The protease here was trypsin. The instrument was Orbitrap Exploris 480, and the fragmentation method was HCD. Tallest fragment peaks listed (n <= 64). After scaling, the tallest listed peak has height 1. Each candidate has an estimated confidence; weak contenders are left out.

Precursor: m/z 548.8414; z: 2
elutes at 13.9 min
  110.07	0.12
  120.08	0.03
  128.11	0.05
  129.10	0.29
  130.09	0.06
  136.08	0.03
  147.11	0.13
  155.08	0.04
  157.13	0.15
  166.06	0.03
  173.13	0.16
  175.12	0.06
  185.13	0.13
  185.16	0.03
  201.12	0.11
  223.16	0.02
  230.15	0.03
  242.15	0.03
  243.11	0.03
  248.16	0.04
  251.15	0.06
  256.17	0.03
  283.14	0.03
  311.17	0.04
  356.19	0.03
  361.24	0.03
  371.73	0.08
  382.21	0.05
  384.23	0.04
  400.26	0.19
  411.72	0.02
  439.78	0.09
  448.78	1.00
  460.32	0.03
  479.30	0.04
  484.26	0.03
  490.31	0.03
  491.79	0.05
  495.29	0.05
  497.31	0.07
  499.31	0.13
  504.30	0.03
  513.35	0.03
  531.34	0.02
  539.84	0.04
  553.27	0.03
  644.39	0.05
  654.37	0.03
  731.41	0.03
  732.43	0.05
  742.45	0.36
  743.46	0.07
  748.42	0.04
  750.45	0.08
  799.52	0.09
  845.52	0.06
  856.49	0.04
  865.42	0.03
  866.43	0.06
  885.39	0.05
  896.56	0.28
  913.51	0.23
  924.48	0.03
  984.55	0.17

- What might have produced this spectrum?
  1. VTPGTKIPGVK, 99%

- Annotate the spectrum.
  129.10	y_1-18
130.09	y_1-17
147.11	y_1
155.08	internal PG
173.13	a_2
201.12	b_2
230.15	internal TK
384.23	internal PGTK
400.26	y_4
439.78	y_9-18^2
448.78	y_9^2
497.31	internal PGTKI
499.31	y_10^2
513.35	y_5
896.56	y_9
Probable co-eluting peptide: IAGNPNAVITK (2+, m/z 549.32): b_2 185.13, b_3 242.15, y_2 248.16, b_4 356.19, y_3 361.24, y_4 460.32, y_7 742.45, y_8 856.49, y_9 913.51, y_10 984.55